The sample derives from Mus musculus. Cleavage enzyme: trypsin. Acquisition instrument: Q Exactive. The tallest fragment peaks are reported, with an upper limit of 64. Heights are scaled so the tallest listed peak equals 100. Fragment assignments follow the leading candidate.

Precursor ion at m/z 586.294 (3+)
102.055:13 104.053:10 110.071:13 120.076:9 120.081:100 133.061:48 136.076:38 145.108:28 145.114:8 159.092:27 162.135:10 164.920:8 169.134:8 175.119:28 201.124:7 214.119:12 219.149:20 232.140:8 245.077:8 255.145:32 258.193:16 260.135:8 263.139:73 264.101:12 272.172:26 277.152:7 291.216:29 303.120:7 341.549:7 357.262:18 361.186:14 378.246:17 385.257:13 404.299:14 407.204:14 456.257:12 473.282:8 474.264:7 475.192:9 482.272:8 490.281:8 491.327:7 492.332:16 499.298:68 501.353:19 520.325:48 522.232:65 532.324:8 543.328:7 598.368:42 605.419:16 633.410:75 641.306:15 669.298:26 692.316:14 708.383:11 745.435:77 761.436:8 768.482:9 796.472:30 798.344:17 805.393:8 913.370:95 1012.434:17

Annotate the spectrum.
175.119 -> y1 +R; 272.172 -> y2 +P; 385.257 -> y3 +I; 499.298 -> y4 +N; 598.368 -> y5 +V; 745.435 -> y6 +F; 260.135 -> b1 +(+144.10)-N(+0.98); 407.204 -> b2 +F; 522.232 -> b3 +D; 669.298 -> b4 +F; 798.344 -> b5 +E; 913.370 -> b6 +D; 1012.434 -> b7 +V; 255.145 -> y2-NH3; 482.272 -> y4-NH3; 232.140 -> a1; 641.306 -> a4; 214.119 -> VN internal; 245.077 -> ED internal; 361.186 -> FVN internal; 102.055 -> imm(E); 120.081 -> imm(F); 145.108 -> intact tag

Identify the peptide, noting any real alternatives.
(+144.10)-N(+0.98)FDFEDVFVNIPR
Conf.: 99%

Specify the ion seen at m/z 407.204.
m/z 407.204 is due to b2, that is, the first 2 residues (NF), charge 1+.